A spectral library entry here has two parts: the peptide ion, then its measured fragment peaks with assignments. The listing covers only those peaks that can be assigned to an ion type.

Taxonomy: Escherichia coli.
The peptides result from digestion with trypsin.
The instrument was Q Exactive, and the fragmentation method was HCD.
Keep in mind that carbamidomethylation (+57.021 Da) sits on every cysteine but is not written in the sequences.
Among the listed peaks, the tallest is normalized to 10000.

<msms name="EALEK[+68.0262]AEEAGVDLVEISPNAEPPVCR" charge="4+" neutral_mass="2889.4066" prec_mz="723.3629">
<mz_values>102.055 173.092 175.119 201.087 266.139 272.124 283.140 299.136 314.665 328.187 335.150 343.162 370.171 397.208 412.182 457.228 520.248 531.271 563.770 621.325 628.324 639.337 710.371 757.365 828.400 839.414 942.444 968.457 1039.497 1096.519 1126.528 1310.610</mz_values>
<intensity_values>1445 357 841 888 461 814 1274 312 2917 482 313 424 435 622 1263 519 1312 2007 290 586 10000 732 688 884 779 753 494 782 2172 880 867 479</intensity_values>
<label>"a1" "a2" "y1" "b2" "y4 2+" "int. GVD" "int. PNA" "int. SPN" "y5 2+" "int. VDL" "y2" "int. AGVD" "int. SPNA" "int. EK[+68.0262]A" "int. PNAE" "int. DLVE" "b9 2+" "y4" "y10 2+" "b5-H2O" "y5" "b5" "b6" "y6" "y7" "b7" "y8" "b8" "b9" "b10" "y10" "b12"</label>
</msms>
ID confidence: 0.90

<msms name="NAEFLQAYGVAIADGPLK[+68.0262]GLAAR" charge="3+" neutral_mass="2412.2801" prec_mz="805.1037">
<mz_values>101.071 102.055 120.081 127.087 129.102 136.076 155.081 157.097 157.134 158.093 169.061 171.113 175.119 183.149 185.128 186.087 187.072 200.102 201.087 211.144 228.134 229.131 242.150 244.092 246.156 254.150 261.160 270.109 277.118 292.130 298.102 313.187 315.130 317.193 320.162 348.156 367.234 383.194 389.220 391.200 430.280 445.173 447.283 464.286 475.793 487.299 558.260 575.278 683.421 703.346 757.357 774.378 796.505 893.558 920.424 937.439 950.580 977.439 994.464 1047.593 1048.574 1065.607 1093.536 1118.626 1136.643 1164.566 1249.727 1320.764 1476.849</mz_values>
<intensity_values>1414 1197 4246 523 3167 4629 866 688 1898 3030 984 418 3135 1098 1680 5508 479 536 480 415 1847 437 995 568 1968 474 428 426 476 570 673 595 3645 2573 546 617 576 547 670 806 880 470 2544 615 957 10000 434 1019 3508 913 782 1930 1165 4856 454 787 9761 1061 2043 690 432 6436 762 1140 5547 861 1674 1530 398</intensity_values>
<label>"imm. Q" "imm. E" "imm. F" "int. GP-CO" "int. GV-CO" "imm. Y" "int. GP" "int. GV" "int. AI-CO" "a2" "b2-NH3" "int. VA" "y1" "int. PL-CO" "int. AI" "b2" "int. AD" "int. QA" "int. AE" "int. PL" "int. GVA" "y2-NH3" "int. LQ" "int. ADG" "y2" "int. K[+68.0262]G" "int. FL" "int. DGP" "int. EF" "int. AYG" "b3-NH3" "int. LQA" "b3" "y3" "int. YGV" "int. AEF" "int. LK[+68.0262]G" "int. DGPL" "int. FLQ" "int. AYGV" "y4" "b4-NH3" "y8 2+" "int. GPLK[+68.0262]" "y9 2+" "y5" "b5-NH3" "b5" "y6" "b6" "b7-NH3" "b7" "y7" "y8" "b8-NH3" "b8" "y9" "b9-NH3" "b9" "y10-H2O" "y10-NH3" "y10" "b10" "y11-H2O" "y11" "b11" "y12" "y13" "y15"</label>
</msms>
ID confidence: 0.99